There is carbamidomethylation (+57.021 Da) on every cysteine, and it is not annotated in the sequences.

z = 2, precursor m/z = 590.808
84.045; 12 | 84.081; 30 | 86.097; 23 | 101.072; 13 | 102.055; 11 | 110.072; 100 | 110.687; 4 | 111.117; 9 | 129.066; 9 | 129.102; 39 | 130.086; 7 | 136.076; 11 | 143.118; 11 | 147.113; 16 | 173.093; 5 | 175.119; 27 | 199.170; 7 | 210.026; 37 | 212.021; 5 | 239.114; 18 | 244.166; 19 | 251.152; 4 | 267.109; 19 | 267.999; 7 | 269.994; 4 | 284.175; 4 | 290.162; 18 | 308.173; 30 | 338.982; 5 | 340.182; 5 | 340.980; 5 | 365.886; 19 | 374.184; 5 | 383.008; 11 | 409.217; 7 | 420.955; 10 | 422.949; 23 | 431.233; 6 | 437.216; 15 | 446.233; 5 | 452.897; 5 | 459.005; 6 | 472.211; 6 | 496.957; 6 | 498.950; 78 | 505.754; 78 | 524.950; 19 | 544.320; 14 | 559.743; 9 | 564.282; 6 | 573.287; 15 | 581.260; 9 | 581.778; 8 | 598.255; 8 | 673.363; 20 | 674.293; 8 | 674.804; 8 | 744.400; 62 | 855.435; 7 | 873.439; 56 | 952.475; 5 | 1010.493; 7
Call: GLHEAELQQR, probability 99%
Modifications: none | Elemental formula: C49H81N17O17 | Explained intensity: 53% | Bonds covered: 7 of 9 | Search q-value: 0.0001 | Source protein: Centrosomal protein of 131 kDa (Cep131, Q62036) | Location: 708-717 | Residues the ladder does not order: G1-L2
Interpreted peaks: 175.119: y1 | 431.233: y3 | 544.320: y4 | 673.363: y5 | 744.400: y6 | 873.439: y7 | 1010.493: y8 | 505.754: y8(2+) | 308.173: b3 | 437.216: b4 | 855.435: y7-18 | 290.162: b3-18 | 143.118: a2 | 409.217: a4 | 239.114: HE-28 internal | 251.152: LH internal | 267.109: HE internal | 84.045: immonium E-18 | 86.097: immonium L/I | 101.072: immonium Q | 102.055: immonium E | 110.072: immonium H

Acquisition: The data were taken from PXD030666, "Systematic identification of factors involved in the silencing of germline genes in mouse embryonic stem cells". The sample was obtained from Mus musculus. Conditions of this sample: material: embryonic stem cells; genotype: Usp7 knockout; treatment: anti-USP7 immunoprecipitation; extract: USP7 immunoprecipitate. Digestion: trypsin. Spectrometer: Q Exactive Plus.